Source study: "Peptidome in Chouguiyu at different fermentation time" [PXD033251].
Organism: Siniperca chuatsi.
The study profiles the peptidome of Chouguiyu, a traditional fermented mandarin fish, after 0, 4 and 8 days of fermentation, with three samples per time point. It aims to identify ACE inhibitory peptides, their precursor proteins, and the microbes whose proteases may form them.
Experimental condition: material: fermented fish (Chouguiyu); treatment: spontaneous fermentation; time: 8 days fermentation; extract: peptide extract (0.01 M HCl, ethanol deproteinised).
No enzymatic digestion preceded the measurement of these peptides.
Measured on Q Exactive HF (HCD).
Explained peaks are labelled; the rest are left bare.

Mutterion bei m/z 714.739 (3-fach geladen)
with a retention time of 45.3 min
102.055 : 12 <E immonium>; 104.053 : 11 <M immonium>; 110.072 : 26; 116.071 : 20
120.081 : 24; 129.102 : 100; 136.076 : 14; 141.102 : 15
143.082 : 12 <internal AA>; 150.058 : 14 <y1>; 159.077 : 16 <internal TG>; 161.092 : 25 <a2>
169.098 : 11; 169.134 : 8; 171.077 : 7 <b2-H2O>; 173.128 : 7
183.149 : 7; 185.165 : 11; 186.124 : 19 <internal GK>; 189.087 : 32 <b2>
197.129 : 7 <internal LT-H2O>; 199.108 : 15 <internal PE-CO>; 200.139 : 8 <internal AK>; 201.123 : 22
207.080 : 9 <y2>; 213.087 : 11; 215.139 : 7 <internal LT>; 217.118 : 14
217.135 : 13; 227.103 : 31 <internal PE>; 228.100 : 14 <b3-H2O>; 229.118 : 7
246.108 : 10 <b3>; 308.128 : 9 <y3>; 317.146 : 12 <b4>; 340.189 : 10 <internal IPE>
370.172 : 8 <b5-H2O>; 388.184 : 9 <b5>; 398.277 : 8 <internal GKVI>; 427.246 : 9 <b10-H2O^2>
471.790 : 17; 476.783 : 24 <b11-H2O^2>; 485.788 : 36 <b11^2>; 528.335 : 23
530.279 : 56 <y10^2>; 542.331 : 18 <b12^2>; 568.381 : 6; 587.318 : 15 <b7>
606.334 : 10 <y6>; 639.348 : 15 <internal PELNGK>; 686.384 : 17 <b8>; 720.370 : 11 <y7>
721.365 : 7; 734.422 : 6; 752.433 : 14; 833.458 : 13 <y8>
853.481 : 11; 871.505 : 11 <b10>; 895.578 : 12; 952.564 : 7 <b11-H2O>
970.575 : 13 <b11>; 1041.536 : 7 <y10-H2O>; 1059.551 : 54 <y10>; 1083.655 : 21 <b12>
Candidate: STGAAKAVGKVIPELNGKLTGM
Conf.: almost certain, 99%
Modifications: none | Calculated mass: 2141.1878 Da | Matched intensity: 61% | Cleavages seen: 15 of 21 | From protein: Glyceraldehyde-3-phosphate dehydrogenase (D7RF66) | Precursor neutral mass: 2141.195 Da